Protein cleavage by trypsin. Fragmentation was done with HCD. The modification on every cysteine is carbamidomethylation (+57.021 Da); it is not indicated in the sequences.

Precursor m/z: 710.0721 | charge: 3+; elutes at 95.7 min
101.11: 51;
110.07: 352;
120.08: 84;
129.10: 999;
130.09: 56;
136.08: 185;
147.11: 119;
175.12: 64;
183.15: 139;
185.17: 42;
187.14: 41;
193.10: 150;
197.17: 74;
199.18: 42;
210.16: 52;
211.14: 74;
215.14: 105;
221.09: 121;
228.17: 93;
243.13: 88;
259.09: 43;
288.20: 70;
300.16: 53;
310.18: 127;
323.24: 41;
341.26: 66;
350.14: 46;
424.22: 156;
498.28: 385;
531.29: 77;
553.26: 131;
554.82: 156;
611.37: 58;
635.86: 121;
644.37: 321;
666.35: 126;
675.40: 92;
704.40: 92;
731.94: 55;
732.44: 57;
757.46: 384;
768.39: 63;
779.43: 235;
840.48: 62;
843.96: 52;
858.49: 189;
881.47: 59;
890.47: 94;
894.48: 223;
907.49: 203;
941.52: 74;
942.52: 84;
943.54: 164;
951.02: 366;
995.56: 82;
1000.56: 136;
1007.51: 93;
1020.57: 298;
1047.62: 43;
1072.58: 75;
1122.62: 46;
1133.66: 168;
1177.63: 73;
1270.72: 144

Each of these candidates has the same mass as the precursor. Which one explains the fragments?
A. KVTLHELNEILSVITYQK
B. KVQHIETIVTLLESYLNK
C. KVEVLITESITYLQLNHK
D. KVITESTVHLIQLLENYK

The answer is D.

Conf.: 0.99
Peak identities: {"101.11": "a1", "110.07": "imm(H)", "129.10": "y1-H2O", "130.09": "y1-NH3", "136.08": "imm(Y)", "147.11": "y1", "187.14": "int IT-CO", "210.16": "b2-H2O", "211.14": "b2-NH3", "215.14": "int IT", "228.17": "b2", "243.13": "int LE", "310.18": "y2", "323.24": "b3-H2O", "341.26": "b3", "424.22": "y3", "498.28": "b9^2", "553.26": "y4", "554.82": "b10^2", "611.37": "b11^2", "635.86": "y10^2", "666.35": "y5", "675.40": "b12^2", "704.40": "prec-NH3^3", "731.94": "b13^2", "732.44": "b13^2 M+1", "779.43": "y6", "840.48": "b8-H2O", "843.96": "y14^2", "858.49": "b8", "890.47": "y7-NH3", "894.48": "y15^2", "907.49": "y7", "951.02": "y16^2", "995.56": "b9", "1000.56": "y17^2", "1020.57": "y8", "1133.66": "y9", "1270.72": "y10"}